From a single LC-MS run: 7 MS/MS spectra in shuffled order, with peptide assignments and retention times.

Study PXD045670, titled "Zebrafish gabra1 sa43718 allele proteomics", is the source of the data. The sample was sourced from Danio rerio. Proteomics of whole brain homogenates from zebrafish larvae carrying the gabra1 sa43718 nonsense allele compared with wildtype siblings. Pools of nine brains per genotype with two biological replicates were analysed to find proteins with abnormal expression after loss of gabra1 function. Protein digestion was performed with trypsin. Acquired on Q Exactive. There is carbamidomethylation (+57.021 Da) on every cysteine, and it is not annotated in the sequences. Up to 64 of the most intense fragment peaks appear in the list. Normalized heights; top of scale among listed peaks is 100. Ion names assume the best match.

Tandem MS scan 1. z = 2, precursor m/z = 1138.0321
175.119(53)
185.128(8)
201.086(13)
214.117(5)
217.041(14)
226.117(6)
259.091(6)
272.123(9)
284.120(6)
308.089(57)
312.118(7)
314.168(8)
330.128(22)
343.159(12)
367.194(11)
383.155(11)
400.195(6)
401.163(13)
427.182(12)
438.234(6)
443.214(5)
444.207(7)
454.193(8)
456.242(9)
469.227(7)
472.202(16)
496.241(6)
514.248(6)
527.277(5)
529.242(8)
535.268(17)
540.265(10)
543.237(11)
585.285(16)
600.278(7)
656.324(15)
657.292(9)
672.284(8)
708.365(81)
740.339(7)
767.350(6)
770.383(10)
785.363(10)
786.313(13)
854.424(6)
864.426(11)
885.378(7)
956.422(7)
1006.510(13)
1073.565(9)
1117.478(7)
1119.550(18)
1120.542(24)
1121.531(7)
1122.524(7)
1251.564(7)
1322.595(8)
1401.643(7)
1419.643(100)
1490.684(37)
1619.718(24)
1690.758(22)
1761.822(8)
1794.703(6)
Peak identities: y5 (535.268) | y8 (864.426) | y10 (1122.524) | y11 (1251.564) | y12 (1322.595) | y13 (1419.643) | y14 (1490.684) | y15 (1619.718) | y16 (1690.758) | y17 (1761.822) | b2 (185.128) | b3 (314.168) | b4 (443.214) | b5 (514.248) | b6 (585.285) | b7 (656.324) | b8 (785.363) | y13-18 (1401.643) | b5-18 (496.241) | b8-18 (767.350) | internal AAA (214.117) | internal EAA (272.123) | internal AEE-18 (312.118) | internal AEE (330.128) | internal EAAA (343.159) | internal AEEA (401.163) | internal PAEE (427.182)
Match: LAEEAAAEAPAEEETEVTESAK
Reliability: 99%
tR = 139.7 min

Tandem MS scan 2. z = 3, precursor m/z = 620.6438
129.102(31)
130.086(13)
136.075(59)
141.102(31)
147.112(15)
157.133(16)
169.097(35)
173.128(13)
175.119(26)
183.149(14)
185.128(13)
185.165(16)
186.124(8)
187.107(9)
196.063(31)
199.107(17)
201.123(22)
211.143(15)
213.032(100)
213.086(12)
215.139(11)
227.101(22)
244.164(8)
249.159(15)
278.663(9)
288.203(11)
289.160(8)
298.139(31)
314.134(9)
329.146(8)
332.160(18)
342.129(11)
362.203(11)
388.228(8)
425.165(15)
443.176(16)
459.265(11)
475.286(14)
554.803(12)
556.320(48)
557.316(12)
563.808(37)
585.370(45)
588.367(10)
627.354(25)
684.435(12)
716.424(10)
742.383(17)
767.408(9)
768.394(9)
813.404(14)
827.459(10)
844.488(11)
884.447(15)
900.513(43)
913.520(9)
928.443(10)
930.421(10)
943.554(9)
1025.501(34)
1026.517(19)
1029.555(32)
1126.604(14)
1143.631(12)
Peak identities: y1 (175.119) | y3 (289.160) | y4 (388.228) | y5 (459.265) | y6 (556.320) | y6^2 (278.663) | y7 (627.354) | y8 (742.383) | y10 (884.447) | b2 (187.107) | b2-18 (169.097) | b3-18 (332.160) | internal AAAD (329.146) | internal PDE (342.129) | internal PDET (443.176) | Imm-Y (136.075)
Match: VSYIPDETAAADAPAVGGR
Reliability: 99%
Probably co-isolated: IPESEVPLSLR, charge 2, m/z 620.35; its peaks: b2 (211.143) | y2 (288.203) | y5 (585.370) | y6 (684.435) | y8 (900.513) | y9 (1029.555) | y10 (1126.604)
tR = 148.5 min

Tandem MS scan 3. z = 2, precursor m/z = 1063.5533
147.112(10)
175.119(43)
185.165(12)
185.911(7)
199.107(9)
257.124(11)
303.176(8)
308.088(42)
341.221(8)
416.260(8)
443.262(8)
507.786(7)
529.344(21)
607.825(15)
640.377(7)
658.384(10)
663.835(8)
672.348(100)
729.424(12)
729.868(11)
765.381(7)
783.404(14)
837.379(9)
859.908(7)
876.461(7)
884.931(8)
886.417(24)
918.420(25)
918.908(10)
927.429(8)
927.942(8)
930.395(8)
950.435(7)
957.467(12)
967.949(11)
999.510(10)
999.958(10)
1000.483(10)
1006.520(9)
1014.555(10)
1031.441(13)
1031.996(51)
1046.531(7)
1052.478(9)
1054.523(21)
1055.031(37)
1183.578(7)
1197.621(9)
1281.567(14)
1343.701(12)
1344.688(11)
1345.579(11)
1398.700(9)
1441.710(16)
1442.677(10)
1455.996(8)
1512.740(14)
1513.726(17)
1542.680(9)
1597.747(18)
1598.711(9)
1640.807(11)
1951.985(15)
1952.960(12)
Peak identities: y1 (175.119) | y2 (303.176) | y3 (416.260) | y4 (529.344) | y5 (658.384) | y6 (729.424) | y8 (1014.555) | y10^2 (607.825) | y11 (1343.701) | y11^2 (672.348) | y12^2 (729.868) | y13^2 (765.381) | y16^2 (957.467) | b3 (341.221) | b7 (783.404) | b14 (1597.747) | b17 (1951.985) | y5-18 (640.377) | y10-17 (1197.621) | y11-17^2 (663.835) | y12-17 (1441.710) | y13-17 (1512.740) | y14-17 (1640.807) | y15-17^2 (884.931) | a2 (185.165) | parent-18^2 (1054.523) | parent-17^2 (1055.031) | internal QQ (257.124)
Match: VLQQQADEAEERAEILQR
Reliability: 90%
tR = 140.0 min

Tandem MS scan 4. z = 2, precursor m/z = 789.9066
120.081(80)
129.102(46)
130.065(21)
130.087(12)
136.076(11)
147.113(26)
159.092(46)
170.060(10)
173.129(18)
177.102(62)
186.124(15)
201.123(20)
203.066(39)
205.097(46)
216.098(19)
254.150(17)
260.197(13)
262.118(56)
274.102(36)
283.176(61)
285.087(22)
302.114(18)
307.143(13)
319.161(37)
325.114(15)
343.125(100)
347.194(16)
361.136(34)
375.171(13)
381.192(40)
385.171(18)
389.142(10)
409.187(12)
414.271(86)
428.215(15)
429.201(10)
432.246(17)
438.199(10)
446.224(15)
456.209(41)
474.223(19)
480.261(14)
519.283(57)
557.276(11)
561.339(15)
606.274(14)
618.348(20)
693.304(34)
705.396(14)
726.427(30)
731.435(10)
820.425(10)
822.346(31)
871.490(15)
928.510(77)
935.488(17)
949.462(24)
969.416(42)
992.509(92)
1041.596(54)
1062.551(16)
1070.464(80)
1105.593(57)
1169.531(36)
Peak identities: y1 (147.113) | y3 (319.161) | y4 (432.246) | y5 (519.283) | y6 (618.348) | y7 (731.435) | y9 (935.488) | y10 (992.509) | y11 (1105.593) | b2 (203.066) | b3 (274.102) | b4 (361.136) | b5 (474.223) | y1-18 (129.102) | y1-17 (130.087) | y9-64 (871.490) | y10-64 (928.510) | y11-64 (1041.596) | b4-18 (343.125) | b5-18 (456.209) | a5 (446.224) | internal LGGM(ox) (375.171)
Match: SDASILGGM(ox)IVSIGDK
Reliability: 99%
Probably co-isolated: WDSQIEDGSFPGKI, charge 2, m/z 789.87; its peaks: y2 (260.197) | b2 (302.114) | y4 (414.271) | y5 (561.339) | y7 (705.396) | y8 (820.425) | y9 (949.462) | y10 (1062.551)
tR = 163.1 min

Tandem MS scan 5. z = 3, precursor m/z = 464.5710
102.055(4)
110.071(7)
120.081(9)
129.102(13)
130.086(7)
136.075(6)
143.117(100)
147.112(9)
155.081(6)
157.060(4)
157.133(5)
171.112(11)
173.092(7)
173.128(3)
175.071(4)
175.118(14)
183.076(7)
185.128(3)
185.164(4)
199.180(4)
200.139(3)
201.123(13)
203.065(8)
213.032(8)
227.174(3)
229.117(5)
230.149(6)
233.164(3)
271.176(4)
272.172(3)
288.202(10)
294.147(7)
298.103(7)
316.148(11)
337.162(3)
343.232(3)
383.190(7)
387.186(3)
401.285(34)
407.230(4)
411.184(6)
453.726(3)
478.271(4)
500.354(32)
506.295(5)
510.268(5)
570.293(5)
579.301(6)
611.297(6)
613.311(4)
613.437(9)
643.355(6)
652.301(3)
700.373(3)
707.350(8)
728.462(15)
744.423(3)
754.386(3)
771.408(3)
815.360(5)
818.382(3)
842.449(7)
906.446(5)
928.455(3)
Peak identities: y1 (147.112) | y2 (294.147) | y3 (407.230) | y4 (570.293) | y5 (707.350) | y7 (906.446) | y7^2 (453.726) | y8^2 (510.268) | y10^2 (611.297) | b2 (171.112) | y1-18 (129.102) | y1-17 (130.086) | y3-64 (343.232) | y4-64 (506.295) | y5-64 (643.355) | y6-64 (771.408) | y6-17 (818.382) | y7-64 (842.449) | y8-64^2 (478.271) | y10-64^2 (579.301) | a2 (143.117) | a3 (230.149) | internal ISD (316.148) | internal AQH (337.162) | internal SDLA (387.186) | Imm-H (110.071) | Imm-Y (136.075)
Match: GISDLAQHYLM(ox)K
Reliability: 99%
tR = 149.8 min

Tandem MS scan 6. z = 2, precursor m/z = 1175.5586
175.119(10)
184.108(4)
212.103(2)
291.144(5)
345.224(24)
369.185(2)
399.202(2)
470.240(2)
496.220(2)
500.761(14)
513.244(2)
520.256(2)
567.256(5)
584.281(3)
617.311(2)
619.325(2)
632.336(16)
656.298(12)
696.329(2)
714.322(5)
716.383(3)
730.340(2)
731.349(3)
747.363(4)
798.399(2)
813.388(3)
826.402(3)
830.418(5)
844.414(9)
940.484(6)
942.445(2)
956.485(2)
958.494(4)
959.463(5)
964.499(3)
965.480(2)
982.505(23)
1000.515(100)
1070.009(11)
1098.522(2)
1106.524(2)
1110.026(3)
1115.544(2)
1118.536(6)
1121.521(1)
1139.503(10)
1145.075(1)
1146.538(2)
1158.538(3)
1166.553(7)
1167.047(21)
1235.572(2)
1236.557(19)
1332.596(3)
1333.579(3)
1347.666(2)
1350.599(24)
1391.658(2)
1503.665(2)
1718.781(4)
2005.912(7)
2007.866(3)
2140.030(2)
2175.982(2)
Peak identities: y1 (175.119) | y3 (345.224) | y6 (632.336) | y7 (747.363) | y9 (1000.515) | y10 (1115.544) | y12 (1391.658) | y12^2 (696.329) | y19^2 (1070.009) | y20^2 (1118.536) | b2 (212.103) | b5 (513.244) | b6 (584.281) | b7 (731.349) | b8 (830.418) | b9 (959.463) | b10 (1106.524) | b11 (1235.572) | b12 (1350.599) | b15 (1718.781) | b20 (2175.982) | y7-17 (730.340) | y9-18 (982.505) | y10-17 (1098.522) | y13-17 (1503.665) | y20-17^2 (1110.026) | b3-18 (291.144) | b5-17 (496.220) | b6-17 (567.256) | b7-17 (714.322) | b8-17 (813.388) | b12-18 (1332.596) | b12-17 (1333.579) | a2 (184.108) | parent-18^2 (1166.553) | parent-17^2 (1167.047) | internal DPR (369.185) | internal PPGF (399.202) | internal PPGFA (470.240) | internal PGFAF (520.256) | internal PPGFAF (617.311) | internal PGFAFV (619.325) | internal PRDATD (656.298)
Match: NPPGFAFVEFEDPRDATDAVR
Reliability: 99%
tR = 170.1 min

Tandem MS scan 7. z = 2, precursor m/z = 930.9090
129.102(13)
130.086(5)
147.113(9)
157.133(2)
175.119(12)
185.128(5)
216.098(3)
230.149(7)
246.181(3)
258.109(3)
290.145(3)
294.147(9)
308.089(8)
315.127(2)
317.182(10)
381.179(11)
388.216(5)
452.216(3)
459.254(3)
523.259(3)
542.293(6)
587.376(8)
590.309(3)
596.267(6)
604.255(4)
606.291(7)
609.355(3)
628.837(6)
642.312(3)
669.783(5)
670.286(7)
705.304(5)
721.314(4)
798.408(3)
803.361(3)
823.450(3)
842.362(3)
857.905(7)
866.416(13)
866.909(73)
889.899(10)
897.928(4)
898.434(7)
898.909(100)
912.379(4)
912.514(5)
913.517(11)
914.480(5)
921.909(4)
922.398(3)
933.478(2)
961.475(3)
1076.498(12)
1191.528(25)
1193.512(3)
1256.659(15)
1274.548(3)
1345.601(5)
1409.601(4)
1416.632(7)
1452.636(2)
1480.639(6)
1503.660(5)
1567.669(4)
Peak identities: y1 (147.113) | y2 (294.147) | y3 (381.179) | y4 (452.216) | y5 (523.259) | y6 (670.286) | b2 (185.128) | b6 (642.312) | b7 (798.408) | b8 (961.475) | b9 (1076.498) | b10 (1191.528) | b10^2 (596.267) | b11^2 (669.783) | b12 (1409.601) | b12^2 (705.304) | b13 (1480.639) | b14 (1567.669) | y1-18 (129.102) | y1-17 (130.086) | y2-64 (230.149) | y3-64 (317.182) | y4-64 (388.216) | y5-64 (459.254) | y6-64 (606.291) | y7-64 (721.314) | b12-64 (1345.601) | b13-64 (1416.632) | a2 (157.133) | a8 (933.478) | a13 (1452.636) | parent-64^2 (898.909) | parent-18^2 (921.909) | parent-17^2 (922.398)
Match: LAEQAERYDDM(ox)AASM(ox)K
Reliability: 99%
tR = 101.0 min